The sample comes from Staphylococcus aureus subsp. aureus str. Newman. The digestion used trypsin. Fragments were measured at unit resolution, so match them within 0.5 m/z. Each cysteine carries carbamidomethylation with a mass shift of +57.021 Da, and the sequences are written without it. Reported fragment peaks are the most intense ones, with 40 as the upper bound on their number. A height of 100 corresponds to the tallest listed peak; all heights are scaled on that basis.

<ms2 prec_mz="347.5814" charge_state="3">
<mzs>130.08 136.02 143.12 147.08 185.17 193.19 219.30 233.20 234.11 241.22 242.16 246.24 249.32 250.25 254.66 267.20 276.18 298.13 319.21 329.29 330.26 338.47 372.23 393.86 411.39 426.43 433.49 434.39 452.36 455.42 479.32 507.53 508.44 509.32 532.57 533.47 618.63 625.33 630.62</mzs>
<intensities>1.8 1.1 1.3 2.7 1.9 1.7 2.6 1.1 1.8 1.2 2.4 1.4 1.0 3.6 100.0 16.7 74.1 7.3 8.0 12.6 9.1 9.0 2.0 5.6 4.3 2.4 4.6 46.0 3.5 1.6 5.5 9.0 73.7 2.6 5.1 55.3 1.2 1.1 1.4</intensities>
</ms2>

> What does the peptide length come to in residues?
Residue count: 9.

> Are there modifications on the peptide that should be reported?
Yes. Reportable: a heavy SILAC label on K1 and a heavy SILAC label on R9.

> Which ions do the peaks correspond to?
y2 = 298.13; y3 = 411.39; y4 = 508.44; y4²⁺ = 254.66; b2 = 250.25; b4 = 434.39; b5 = 533.47; b5²⁺ = 267.20; y4 isotope = 509.32

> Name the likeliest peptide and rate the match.
K(+8.01)LAIVPILR(+10.01) (confident)